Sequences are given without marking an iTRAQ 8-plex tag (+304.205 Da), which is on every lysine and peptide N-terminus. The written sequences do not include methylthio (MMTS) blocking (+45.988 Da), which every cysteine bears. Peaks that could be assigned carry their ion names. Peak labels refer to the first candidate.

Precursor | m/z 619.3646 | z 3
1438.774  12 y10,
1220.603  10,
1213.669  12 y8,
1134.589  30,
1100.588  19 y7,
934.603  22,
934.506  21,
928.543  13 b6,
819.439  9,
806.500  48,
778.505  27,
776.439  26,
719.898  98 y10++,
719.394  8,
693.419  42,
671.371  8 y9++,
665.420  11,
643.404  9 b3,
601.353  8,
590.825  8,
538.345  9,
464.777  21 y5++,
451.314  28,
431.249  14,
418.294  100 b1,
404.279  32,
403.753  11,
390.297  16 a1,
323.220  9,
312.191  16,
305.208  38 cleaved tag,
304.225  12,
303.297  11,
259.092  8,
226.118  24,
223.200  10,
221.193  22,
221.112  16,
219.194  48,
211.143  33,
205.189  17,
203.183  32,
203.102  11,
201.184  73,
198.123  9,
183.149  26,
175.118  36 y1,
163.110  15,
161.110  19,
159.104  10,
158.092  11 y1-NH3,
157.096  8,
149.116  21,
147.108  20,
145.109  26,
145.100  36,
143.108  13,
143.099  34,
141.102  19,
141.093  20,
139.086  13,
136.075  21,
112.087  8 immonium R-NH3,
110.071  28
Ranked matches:
1. IPQIGDKFSSR (prob. 99%)
Mods: only the fixed ones | Precursor mass error: -3.1 ppm | Intensity explained: 28% | Bonds covered: 6 of 10 | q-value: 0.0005 | Precursor neutral mass: 1855.072 Da

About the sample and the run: In terms of species, the sample is from Triticum aestivum. Experimental condition: strain: near-isogenic line pair qDSI.4B.1-8; material: flag leaf; time: 7 days after anthesis; fraction: 8. Cleaved with trypsin. Acquisition instrument: Q Exactive HF.